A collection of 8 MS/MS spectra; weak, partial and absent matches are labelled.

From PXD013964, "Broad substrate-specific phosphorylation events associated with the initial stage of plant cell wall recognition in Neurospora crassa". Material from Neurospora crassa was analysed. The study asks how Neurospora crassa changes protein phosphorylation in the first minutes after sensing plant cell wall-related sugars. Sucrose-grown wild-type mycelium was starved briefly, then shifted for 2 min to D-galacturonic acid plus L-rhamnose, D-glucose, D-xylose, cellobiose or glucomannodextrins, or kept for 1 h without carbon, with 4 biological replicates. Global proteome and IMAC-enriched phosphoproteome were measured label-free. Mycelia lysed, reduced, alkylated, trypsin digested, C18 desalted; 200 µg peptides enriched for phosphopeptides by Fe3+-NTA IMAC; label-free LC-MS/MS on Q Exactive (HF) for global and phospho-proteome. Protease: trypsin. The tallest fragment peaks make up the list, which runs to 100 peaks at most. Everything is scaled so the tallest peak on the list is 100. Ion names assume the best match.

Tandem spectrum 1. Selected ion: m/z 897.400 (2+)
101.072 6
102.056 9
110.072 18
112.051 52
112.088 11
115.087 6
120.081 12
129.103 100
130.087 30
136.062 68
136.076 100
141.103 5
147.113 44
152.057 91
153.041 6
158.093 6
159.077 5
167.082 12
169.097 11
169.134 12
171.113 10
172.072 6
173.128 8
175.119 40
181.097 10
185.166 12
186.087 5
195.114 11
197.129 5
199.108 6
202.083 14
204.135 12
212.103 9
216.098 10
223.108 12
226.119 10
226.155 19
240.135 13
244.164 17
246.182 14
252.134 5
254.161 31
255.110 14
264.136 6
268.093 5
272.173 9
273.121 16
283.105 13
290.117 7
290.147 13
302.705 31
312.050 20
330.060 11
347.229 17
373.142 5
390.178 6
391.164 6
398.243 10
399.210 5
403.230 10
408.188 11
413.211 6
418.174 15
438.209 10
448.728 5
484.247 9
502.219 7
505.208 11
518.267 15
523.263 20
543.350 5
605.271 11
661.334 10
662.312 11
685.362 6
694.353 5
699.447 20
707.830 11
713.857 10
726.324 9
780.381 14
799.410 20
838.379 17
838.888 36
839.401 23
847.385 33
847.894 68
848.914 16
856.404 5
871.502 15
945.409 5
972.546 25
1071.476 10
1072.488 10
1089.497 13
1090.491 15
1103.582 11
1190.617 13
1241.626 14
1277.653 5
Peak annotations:
147.113: y1
246.182: y2
347.229: y3
543.350: y5
699.447: y6
871.502: y8
972.546: y9
1103.582: y10
1190.617: y11
1277.653: y12
129.103: y1-18
130.087: y1-17
694.353: y14-18^2
290.117: b3-98
418.174: b5-98
505.208: b6-98
186.087: int(GGA)
216.098: int(GAS)
273.121: int(GGAS)
112.088: imm R-17
136.076: imm Y
Match: YS[+79.9663]GGASSMTGDRPVTVK picked at isotope +1 - 0.60; else YSGGAS[+79.9663]SMTGDRPVTVK picked at isotope +1 - 0.35
The peaks do not settle the modification site.

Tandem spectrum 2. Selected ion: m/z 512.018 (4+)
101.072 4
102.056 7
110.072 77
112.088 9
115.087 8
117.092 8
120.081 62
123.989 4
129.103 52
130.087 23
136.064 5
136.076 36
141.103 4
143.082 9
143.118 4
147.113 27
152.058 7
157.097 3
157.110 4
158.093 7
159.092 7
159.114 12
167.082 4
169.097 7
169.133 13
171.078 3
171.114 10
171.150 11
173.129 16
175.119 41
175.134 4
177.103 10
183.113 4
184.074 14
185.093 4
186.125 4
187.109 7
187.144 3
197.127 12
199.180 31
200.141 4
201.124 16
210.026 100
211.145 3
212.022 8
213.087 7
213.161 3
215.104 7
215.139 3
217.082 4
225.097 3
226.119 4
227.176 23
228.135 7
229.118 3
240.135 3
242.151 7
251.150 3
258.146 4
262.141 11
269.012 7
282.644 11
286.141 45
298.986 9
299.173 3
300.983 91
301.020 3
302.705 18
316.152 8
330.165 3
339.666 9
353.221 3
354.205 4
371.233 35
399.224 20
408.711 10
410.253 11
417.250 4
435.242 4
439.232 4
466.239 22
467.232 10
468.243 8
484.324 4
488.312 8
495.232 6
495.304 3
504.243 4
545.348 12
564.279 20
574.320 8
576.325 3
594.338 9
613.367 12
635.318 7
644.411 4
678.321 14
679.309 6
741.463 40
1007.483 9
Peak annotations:
147.113: y1
644.411: y5
741.463: y6
371.233: y6^2
129.103: y1-18
130.087: y1-17
466.239: b4-98
678.321: b6-98
339.666: b6-98^2
1007.483: b9-98
504.243: b9-98^2
102.056: imm E
112.088: imm R-17
Match: REPT[+79.9663]PDLTDVVPVIERK picked at isotope +1 - 0.80

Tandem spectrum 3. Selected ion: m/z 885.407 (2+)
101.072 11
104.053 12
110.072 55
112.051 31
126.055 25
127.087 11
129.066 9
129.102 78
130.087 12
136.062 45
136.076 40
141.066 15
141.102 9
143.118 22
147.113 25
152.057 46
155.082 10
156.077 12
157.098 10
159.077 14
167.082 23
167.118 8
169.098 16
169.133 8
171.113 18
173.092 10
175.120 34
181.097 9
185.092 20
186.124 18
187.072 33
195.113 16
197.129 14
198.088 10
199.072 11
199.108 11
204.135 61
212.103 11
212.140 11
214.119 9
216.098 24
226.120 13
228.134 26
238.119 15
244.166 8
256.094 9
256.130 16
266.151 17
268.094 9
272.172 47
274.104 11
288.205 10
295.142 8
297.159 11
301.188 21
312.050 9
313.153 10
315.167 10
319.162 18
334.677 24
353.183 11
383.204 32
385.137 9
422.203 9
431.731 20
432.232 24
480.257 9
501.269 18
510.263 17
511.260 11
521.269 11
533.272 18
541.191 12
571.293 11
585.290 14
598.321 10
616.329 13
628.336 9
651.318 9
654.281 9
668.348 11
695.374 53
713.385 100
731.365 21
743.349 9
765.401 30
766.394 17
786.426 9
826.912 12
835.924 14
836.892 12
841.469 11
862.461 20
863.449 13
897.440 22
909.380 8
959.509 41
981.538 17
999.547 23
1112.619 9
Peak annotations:
147.113: y1
204.135: y2
319.162: y3
616.329: y6
713.385: y7
999.547: y10
187.072: b2
274.104: b3
129.102: y1-18
130.087: y1-17
186.124: y2-18
501.269: y5-18
598.321: y6-18
695.374: y7-18
981.538: y10-18
256.094: b3-18
159.077: a2
835.924: prec-98^2
Match: ADSS[+79.9663]SELGTKPPSLDGK picked at isotope +1 - 0.45; else ADSSS[+79.9663]ELGTKPPSLDGK picked at isotope +1 - 0.40; else ADS[+79.9663]SSELGTKPPSLDGK picked at isotope +1 - 0.10
The peaks do not settle the modification site.

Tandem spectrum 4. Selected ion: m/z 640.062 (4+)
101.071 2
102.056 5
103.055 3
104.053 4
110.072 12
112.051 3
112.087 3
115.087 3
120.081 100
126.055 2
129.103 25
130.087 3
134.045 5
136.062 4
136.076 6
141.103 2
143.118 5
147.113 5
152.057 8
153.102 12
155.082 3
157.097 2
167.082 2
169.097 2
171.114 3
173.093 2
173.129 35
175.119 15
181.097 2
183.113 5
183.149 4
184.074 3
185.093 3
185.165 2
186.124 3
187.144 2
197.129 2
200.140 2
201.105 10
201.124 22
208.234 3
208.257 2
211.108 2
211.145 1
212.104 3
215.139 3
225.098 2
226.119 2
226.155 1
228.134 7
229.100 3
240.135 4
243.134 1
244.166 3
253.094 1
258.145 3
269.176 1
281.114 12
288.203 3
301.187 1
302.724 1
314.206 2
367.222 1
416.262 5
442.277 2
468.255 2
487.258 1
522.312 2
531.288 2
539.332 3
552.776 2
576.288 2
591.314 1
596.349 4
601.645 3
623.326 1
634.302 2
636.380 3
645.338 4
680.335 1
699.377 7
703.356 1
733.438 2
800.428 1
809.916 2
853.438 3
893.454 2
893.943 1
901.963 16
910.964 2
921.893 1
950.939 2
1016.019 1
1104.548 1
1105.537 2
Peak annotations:
175.119: y1
288.203: y2
416.262: y3
531.288: y4
699.377: y6
634.302: y16^3
201.124: b2
314.206: b3
645.338: y11-98^2
809.916: y14-98^2
853.438: y15-98^2
901.963: y16-98^2
183.113: b2-18
173.129: a2
101.071: imm Q
102.056: imm E
104.053: imm M
110.072: imm H
112.087: imm R-17
Match: SILNPMPSSEIHREVS[+79.9663]PADQLR picked at isotope +1 - 0.95
Elemental formula: C105H175N32O38PS; Theoretical neutral mass: 2555.2203 Da; Matched intensity: 31%

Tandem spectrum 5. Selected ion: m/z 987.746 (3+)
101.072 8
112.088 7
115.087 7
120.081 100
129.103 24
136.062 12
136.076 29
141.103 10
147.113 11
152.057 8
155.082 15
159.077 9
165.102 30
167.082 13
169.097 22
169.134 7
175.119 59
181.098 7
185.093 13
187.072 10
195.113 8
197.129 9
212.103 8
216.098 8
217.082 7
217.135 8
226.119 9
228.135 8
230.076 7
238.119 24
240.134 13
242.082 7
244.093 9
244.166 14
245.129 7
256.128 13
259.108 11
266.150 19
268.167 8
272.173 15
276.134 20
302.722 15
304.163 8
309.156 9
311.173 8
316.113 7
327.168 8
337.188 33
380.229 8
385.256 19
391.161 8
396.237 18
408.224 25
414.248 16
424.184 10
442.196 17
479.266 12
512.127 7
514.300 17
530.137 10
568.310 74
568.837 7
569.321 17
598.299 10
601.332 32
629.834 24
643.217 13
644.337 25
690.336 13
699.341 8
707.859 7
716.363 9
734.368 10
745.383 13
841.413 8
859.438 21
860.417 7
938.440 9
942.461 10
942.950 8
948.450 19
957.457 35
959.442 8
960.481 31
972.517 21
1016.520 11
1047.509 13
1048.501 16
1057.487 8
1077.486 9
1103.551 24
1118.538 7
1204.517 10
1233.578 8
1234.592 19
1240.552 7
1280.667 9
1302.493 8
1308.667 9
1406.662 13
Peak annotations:
175.119: y1
304.163: y2
514.300: y4
601.332: y5
716.363: y6
960.481: y8
1047.509: y9
1118.538: y10
1233.578: y11
699.341: y6-17
942.461: y8-18
598.299: b5-98
1302.493: b11-98
238.119: int(PGT-18)
256.128: int(PGT)
327.168: int(PGTA)
442.196: int(PGTAD)
101.072: imm Q
112.088: imm R-17
120.081: imm F
136.076: imm Y
1234.592: y11 M+1
Match: RTQT[+79.9663]EATSDS[+79.9663]YPGTADASPFDSPLER picked at isotope +2 - 0.10; else RTQTEATSDSY[+79.9663]PGT[+79.9663]ADASPFDSPLER picked at isotope +2 - 0.10; else RTQTEATS[+79.9663]DS[+79.9663]YPGTADASPFDSPLER picked at isotope +2 - 0.10; else RT[+79.9663]QTEATSDS[+79.9663]YPGTADASPFDSPLER picked at isotope +2 - 0.10
The peaks do not settle the modification site.

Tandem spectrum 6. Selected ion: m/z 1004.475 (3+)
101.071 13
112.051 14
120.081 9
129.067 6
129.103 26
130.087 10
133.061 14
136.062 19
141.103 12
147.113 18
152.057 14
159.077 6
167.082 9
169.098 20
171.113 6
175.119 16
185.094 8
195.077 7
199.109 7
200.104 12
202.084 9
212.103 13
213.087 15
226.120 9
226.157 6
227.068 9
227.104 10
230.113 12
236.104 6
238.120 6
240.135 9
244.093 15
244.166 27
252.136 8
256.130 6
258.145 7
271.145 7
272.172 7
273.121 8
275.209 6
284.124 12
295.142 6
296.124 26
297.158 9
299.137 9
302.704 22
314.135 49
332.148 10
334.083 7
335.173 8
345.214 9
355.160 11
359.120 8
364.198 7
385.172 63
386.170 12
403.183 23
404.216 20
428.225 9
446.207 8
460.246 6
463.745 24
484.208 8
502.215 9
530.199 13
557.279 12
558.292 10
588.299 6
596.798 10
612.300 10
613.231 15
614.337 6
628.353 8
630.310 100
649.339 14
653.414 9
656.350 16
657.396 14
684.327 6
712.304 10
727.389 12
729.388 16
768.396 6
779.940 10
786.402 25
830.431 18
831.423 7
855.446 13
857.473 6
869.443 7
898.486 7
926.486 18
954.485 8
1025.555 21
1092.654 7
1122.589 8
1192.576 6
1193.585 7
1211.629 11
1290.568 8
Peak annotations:
147.113: y1
244.166: y2
345.214: y3
460.246: y4
588.299: y5
786.402: y7
484.208: y8^2
557.279: b5
656.350: b6
727.389: b7
364.198: b7^2
855.446: b8
428.225: b8^2
926.486: b9
463.745: b9^2
1025.555: b10
649.339: b13^2
129.103: y1-18
130.087: y1-17
226.157: y2-18
768.396: y7-18
869.443: y8-98
684.327: b14-17^2
628.353: a6
898.486: a9
212.103: int(ASA-18)
230.113: int(ASA)
240.135: int(AVS-18)
258.145: int(AVS)
273.121: int(NSA)
296.124: int(DTP-18)
314.135: int(DTP)
101.071: imm Q
Match: RNSAQVAQAVSNASAAQTNSST[+79.9663]PTQDTPK picked at isotope +1 - 0.60; else RNSAQVAQAVSNASAAQTNS[+79.9663]STPTQDTPK picked at isotope +1 - 0.10; else RNSAQVAQAVSNASAAQTNSS[+79.9663]TPTQDTPK picked at isotope +1 - 0.05
The peaks do not settle the modification site.

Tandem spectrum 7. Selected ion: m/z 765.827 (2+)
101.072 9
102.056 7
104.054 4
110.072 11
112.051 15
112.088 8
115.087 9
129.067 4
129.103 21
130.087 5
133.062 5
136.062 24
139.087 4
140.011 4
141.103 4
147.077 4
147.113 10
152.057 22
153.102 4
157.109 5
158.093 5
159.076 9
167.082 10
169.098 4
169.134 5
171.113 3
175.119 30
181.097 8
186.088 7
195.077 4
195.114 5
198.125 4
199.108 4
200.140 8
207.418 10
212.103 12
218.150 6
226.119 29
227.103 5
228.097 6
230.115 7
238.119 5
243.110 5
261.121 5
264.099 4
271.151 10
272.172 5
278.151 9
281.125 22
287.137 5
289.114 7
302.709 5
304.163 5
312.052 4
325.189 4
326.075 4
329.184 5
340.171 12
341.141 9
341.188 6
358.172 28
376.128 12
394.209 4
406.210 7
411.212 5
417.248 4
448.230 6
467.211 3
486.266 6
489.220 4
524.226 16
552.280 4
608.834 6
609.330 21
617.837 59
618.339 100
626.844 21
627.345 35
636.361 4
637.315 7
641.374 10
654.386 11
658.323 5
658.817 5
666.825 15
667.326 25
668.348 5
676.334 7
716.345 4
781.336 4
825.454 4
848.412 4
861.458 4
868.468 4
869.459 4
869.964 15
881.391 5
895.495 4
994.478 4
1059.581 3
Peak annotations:
133.062: y1
261.121: y2
358.172: y3
489.220: y4
881.391: y8
994.478: y9
159.076: b2
326.075: b3
243.110: y2-18
341.141: y3-17
228.097: b3-98
552.280: b6-98
101.072: imm Q
104.054: imm M
110.072: imm H
Match: TGS[+79.9663]PNLGPTHMPQN - 0.75

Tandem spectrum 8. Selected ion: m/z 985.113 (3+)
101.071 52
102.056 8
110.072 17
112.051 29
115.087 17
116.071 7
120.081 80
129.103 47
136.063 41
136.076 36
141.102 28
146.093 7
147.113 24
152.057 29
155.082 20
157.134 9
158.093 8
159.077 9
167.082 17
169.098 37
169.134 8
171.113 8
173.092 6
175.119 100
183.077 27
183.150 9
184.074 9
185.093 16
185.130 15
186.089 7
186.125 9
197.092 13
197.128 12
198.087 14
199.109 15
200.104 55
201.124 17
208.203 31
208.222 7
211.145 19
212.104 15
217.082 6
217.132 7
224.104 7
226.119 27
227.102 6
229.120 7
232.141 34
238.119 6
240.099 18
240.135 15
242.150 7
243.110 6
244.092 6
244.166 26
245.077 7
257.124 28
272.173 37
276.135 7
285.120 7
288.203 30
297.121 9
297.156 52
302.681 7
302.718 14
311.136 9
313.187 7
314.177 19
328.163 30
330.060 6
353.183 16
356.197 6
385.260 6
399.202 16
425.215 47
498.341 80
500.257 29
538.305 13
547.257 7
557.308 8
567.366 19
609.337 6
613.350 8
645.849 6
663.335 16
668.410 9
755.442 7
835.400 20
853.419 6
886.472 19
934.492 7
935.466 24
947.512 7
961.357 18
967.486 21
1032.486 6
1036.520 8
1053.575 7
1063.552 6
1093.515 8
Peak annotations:
175.119: y1
288.203: y2
498.341: y4
853.419: y7
200.104: b2
328.163: b3
399.202: b4
158.093: y1-17
567.366: y5-98
668.410: y6-98
755.442: y7-98
835.400: y7-18
967.486: y17-98^2
183.077: b2-17
311.136: b3-17
297.156: int(PAQ)
313.187: int(QLA)
425.215: int(PAQQ)
609.337: int(PAQQLA)
101.071: imm Q
120.081: imm F
Match: AQQANSSSFPAQQLAFQS[+79.9663]QSTS[+79.9663]PILR picked at isotope +1 - 0.60